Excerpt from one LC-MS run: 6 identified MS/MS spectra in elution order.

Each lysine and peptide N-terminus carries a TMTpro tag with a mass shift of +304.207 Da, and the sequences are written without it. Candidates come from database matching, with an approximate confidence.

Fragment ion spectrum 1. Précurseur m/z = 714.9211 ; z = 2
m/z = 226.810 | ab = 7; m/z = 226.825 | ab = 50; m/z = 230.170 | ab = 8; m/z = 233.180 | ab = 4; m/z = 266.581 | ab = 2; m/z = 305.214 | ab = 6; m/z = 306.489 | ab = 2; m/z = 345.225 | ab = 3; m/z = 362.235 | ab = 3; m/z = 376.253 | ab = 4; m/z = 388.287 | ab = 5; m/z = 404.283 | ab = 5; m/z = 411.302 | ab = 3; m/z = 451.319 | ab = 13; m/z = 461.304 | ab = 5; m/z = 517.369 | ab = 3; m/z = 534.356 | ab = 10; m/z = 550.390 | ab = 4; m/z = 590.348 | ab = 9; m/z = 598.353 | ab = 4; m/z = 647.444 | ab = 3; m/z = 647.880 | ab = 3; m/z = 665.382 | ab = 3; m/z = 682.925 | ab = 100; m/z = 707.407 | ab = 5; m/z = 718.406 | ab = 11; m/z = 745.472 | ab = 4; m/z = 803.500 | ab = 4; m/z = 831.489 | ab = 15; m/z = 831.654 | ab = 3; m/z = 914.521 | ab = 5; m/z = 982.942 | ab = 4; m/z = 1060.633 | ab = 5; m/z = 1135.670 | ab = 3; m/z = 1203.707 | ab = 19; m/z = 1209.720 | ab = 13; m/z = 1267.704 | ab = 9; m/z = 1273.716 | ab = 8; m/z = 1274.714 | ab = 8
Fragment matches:
y1 +K	451.32
y2 +M(+15.99)	598.35
b1 +G	362.24
b2 +V	461.30
b3 +E	590.35
b4 +Q	718.41
b5 +L	831.49
y2-CH4SO	534.36
y3-CH4SO	647.44
b6-CH4SO	914.52
p-CH4SO++	682.93
whole tag	305.21
Hits:
  GVEQLM(+15.99)K | 99%
Modifications: oxidation on M6
Chemical formula: C50[13C]14H111N11[15N]4O18S
Calculated monoisotopic mass: 1427.8303 Da
Matched intensity: 49%
Organism: Bdellovibrio bacteriovorus

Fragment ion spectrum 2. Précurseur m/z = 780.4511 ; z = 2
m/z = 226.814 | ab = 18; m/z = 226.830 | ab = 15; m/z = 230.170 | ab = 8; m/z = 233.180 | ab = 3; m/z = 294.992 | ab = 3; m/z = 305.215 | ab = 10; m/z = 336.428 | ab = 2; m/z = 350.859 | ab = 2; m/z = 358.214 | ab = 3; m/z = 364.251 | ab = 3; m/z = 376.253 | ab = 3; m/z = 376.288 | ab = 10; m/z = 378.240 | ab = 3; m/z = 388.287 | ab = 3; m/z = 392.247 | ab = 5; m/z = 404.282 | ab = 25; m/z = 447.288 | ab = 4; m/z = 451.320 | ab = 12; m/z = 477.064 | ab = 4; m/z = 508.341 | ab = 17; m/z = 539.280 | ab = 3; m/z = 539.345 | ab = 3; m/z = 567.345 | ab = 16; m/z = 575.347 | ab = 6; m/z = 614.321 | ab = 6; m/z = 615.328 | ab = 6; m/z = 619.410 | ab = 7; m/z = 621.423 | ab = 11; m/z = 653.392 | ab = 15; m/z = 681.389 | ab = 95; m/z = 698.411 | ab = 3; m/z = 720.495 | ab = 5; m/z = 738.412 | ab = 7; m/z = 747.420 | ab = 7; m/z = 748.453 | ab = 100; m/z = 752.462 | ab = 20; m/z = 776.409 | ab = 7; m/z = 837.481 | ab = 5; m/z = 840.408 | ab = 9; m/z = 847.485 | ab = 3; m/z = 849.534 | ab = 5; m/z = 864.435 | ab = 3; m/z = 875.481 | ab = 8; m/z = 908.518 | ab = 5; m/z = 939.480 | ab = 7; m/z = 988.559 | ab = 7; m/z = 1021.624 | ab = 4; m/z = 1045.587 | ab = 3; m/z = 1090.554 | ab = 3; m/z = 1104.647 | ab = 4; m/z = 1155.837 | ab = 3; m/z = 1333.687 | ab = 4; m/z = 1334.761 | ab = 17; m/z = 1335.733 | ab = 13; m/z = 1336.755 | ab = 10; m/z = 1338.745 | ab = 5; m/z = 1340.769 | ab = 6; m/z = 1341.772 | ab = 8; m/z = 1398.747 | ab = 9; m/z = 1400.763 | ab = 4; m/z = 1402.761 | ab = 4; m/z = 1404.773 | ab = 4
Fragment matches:
y1 +K	451.32
y2 +G	508.34
y3 +I	621.42
y4 +V	720.50
y5 +E	849.53
y7 +AT	1021.62
b1 +S	392.25
b2 +M(+15.99)	539.28
b5 +ATE	840.41
b6 +V	939.48
b5-CH4SO	776.41
b6-CH4SO	875.48
b7-CH4SO	988.56
b8-CH4SO	1045.59
a1	364.25
p-CH4SO++	748.45
whole tag	305.22
Hits:
  SM(+15.99)ATEVIGK | 90%
Modifications: oxidation on M2
Chemical formula: C55[13C]14H120N12[15N]4O21S
Calculated monoisotopic mass: 1558.8886 Da
Matched intensity: 35%
Organism: Bdellovibrio bacteriovorus

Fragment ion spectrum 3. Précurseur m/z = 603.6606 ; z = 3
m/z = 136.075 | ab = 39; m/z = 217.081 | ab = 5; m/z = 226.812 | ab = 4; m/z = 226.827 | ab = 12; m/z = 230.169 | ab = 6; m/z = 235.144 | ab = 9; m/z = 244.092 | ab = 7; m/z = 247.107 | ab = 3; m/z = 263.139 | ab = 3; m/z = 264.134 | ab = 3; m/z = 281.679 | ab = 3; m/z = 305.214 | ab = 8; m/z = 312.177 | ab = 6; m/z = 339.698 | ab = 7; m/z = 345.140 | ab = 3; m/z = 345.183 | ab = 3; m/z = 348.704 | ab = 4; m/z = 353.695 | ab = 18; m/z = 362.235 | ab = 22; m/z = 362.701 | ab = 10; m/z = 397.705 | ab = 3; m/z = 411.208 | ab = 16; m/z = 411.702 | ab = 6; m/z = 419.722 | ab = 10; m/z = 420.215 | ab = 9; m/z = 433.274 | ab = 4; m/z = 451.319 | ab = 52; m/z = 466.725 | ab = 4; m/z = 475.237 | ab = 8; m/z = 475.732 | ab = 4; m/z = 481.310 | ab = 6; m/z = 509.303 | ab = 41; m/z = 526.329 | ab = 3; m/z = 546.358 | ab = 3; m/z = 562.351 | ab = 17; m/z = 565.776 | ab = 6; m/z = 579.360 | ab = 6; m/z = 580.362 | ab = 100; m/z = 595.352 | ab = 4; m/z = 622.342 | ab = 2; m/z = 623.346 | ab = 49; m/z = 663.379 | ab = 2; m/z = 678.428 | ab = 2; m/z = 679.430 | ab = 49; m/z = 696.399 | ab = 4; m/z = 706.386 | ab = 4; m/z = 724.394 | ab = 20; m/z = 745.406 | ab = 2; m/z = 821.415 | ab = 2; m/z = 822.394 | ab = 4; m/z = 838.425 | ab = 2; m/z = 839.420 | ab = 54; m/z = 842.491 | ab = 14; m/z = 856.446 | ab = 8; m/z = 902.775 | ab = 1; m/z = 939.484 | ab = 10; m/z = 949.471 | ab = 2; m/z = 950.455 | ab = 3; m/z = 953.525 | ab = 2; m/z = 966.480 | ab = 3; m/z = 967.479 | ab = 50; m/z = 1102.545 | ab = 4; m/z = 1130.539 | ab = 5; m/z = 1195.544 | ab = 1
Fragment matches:
y1 +K	451.32
y2 +E	580.36
y3 +V	679.43
y4 +Y	842.49
b1 +G	362.24
b2 +F	509.30
b3 +N	623.35
b4 +T	724.39
b5 +D	839.42
b6 +Q	967.48
b7 +Y	1130.54
y2-H2O	562.35
y2-H2O++	281.68
y5-NH3	953.53
b4-H2O	706.39
b5-H2O	821.42
b5-NH3	822.39
b6-H2O	949.47
b6-NH3	950.46
a2	481.31
a3	595.35
a4	696.40
a6	939.48
a7	1102.55
internal TD	217.08
internal YV-CO	235.14
internal DQ	244.09
internal YV	263.14
internal TDQ	345.14
immonium Y	136.08
whole tag	305.21
Hits:
  GFNTDQYVEK | 99%
Modifications: only the fixed ones
Chemical formula: C69[13C]14H127N15[15N]4O25
Calculated monoisotopic mass: 1807.9602 Da
Matched intensity: 77%
Organism: Bdellovibrio bacteriovorus

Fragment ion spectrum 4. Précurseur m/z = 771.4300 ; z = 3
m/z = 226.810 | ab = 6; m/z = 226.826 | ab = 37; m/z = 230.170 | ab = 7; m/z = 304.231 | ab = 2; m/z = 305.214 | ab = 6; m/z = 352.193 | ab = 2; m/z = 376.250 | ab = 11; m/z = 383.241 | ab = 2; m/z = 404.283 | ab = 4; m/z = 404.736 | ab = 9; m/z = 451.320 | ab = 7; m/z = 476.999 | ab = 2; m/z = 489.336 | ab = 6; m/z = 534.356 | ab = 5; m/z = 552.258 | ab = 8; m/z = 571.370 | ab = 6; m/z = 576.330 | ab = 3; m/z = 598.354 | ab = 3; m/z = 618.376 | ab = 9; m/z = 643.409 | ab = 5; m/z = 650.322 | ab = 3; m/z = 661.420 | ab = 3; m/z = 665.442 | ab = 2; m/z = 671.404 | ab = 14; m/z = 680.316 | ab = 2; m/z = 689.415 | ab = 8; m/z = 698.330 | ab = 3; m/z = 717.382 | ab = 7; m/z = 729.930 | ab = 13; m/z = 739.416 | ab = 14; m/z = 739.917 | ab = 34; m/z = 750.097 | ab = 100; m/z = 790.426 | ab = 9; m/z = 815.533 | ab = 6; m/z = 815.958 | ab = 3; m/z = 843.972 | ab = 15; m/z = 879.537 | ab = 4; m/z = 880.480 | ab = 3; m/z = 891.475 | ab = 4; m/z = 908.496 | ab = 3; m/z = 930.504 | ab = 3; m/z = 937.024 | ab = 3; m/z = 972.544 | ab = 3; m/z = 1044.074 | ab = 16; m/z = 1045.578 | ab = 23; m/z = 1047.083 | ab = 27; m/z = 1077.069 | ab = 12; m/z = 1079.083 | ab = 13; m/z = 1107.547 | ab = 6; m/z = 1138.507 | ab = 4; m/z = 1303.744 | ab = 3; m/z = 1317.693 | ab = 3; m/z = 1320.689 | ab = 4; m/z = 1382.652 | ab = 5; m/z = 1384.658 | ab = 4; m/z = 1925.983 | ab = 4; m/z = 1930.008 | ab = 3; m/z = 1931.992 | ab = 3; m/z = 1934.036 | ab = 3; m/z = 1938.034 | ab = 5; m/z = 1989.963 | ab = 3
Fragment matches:
y1 +K	451.32
y2 +M(+15.99)	598.35
y5 +PAI	879.54
b1 +A	376.25
b2 +L	489.34
b3 +E	618.38
b5 +GD	790.43
b6 +T	891.48
b8 +SE	1107.55
b11++ +IGR	717.38
y2-CH4SO	534.36
y5-CH4SO	815.53
p-CH4SO+++	750.10
whole tag	305.21
Hits:
  ALEGDTSEIGRPAIM(+15.99)K | 90%
Modifications: oxidation on M15
Chemical formula: C87[13C]14H172N22[15N]4O32S
Calculated monoisotopic mass: 2311.2703 Da
Matched intensity: 34%
Organism: Bdellovibrio bacteriovorus

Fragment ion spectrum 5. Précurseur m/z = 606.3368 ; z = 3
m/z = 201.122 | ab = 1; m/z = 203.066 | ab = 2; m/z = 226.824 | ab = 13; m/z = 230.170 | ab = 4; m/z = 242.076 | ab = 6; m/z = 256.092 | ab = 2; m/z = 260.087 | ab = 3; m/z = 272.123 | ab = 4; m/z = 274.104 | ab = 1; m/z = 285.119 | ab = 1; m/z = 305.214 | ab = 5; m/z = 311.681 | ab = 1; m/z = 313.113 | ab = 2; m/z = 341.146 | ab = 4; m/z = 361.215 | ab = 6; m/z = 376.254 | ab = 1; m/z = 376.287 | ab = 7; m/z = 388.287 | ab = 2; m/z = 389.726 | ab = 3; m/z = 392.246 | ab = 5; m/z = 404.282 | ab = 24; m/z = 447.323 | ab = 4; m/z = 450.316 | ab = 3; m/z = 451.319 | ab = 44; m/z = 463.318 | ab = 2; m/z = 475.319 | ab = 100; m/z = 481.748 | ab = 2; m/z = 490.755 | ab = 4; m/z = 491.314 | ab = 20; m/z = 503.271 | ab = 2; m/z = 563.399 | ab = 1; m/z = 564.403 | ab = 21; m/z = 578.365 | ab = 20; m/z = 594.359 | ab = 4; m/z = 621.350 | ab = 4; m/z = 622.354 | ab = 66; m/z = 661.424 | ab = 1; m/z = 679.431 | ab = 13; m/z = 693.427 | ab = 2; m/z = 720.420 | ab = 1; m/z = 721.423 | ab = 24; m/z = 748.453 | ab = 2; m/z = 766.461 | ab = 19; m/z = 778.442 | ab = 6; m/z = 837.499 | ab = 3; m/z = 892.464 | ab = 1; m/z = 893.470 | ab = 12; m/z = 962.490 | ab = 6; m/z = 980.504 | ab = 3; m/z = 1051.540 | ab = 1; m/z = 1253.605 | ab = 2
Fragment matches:
y1 +K	451.32
y2 +L	564.40
y3 +D	679.43
y4 +S	766.46
y5 +A	837.50
b1 +S	392.25
b2 +V	491.31
b3 +M	622.35
b4 +V	721.42
b5 +G	778.44
b6 +D	893.47
b7 +S	980.50
b8 +A	1051.54
b10 +SD	1253.61
y3-H2O	661.42
y4-H2O	748.45
b7-H2O	962.49
a2	463.32
a3	594.36
a4	693.43
internal DS	203.07
internal GDS-H2O	242.08
internal DSA-H2O	256.09
internal GDS	260.09
internal VGD	272.12
internal DSA	274.10
whole tag	305.21
Hits:
  SVMVGDSASDLK | 99%
Modifications: only the fixed ones
Chemical formula: C65[13C]14H135N15[15N]4O26S
Calculated monoisotopic mass: 1815.9897 Da
Matched intensity: 57%
Organism: Bdellovibrio bacteriovorus

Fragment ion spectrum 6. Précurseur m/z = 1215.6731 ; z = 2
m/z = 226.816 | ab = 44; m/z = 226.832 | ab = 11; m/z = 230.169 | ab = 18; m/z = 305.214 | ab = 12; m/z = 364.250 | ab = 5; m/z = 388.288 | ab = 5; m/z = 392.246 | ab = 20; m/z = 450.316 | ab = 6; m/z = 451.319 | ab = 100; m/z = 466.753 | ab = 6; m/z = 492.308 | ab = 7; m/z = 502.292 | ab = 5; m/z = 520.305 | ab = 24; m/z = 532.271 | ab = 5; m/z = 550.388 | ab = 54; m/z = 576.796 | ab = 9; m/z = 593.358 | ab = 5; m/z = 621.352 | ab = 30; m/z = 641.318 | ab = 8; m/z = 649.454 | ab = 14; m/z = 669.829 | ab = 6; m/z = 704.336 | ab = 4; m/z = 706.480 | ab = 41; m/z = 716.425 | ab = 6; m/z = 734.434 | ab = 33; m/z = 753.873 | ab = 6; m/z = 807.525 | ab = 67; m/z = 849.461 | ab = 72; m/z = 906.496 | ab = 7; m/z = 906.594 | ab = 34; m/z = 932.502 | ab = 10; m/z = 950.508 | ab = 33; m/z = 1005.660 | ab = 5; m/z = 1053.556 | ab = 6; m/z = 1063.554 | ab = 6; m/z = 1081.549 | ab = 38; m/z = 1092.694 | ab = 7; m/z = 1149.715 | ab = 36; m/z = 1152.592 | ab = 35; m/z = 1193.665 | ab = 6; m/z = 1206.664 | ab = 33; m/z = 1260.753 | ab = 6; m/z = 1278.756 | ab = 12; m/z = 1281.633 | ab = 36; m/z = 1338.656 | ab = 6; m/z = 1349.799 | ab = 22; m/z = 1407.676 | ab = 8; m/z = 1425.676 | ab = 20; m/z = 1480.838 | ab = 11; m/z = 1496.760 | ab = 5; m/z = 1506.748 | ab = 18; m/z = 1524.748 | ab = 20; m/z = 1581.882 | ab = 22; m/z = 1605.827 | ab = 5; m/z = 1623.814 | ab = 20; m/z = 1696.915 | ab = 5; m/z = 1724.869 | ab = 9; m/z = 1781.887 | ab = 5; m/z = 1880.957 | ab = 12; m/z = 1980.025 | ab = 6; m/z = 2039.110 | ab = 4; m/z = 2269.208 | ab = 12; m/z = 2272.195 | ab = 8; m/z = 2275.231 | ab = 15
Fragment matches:
y1 +K	451.32
y2 +V	550.39
y3 +V	649.45
y4 +G	706.48
y5 +T	807.53
y6 +V	906.59
y7 +V	1005.66
y8 +S	1092.69
y9 +G	1149.72
y10 +E	1278.76
y11 +A	1349.80
y12 +M	1480.84
y13 +T	1581.88
y14 +D	1696.92
y17 +QTL	2039.11
b1 +S	392.25
b2 +Q	520.31
b3 +T	621.35
b4 +L	734.43
b5 +D	849.46
b6 +T	950.51
b7 +M	1081.55
b8 +A	1152.59
b9 +E	1281.63
b10 +G	1338.66
b11 +S	1425.68
b12 +V	1524.75
b13 +V	1623.81
b14 +T	1724.87
b15 +G	1781.89
b16 +V	1880.96
b17 +V	1980.03
y10-H2O	1260.75
b2-H2O	502.29
b4-H2O	716.43
b6-H2O	932.50
b11-H2O	1407.68
b12-H2O	1506.75
a1	364.25
a2	492.31
a3	593.36
a7	1053.56
a12	1496.76
p-H2O++	1206.66
whole tag	305.21
Hits:
  SQTLDTMAEGSVVTGVVK | 99%
Modifications: only the fixed ones
Chemical formula: C92[13C]14H182N22[15N]4O35S
Calculated monoisotopic mass: 2429.3333 Da
Matched intensity: 84%
Organism: Bdellovibrio bacteriovorus

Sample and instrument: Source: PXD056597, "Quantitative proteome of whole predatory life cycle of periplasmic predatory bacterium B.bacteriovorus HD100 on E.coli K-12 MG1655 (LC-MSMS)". Species sampled: Bdellovibrio bacteriovorus HD100. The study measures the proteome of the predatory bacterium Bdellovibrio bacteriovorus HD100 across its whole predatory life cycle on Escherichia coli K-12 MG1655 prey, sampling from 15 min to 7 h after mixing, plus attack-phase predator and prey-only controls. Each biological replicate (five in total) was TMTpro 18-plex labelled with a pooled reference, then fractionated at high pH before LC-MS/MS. The sample: strain: HD100 and K-12 MG1655; material: cell pellet; genotype: wild type; medium: Ca/HEPES buffer. The proteins were cleaved with trypsin. Instrument of acquisition: Orbitrap Fusion Lumos.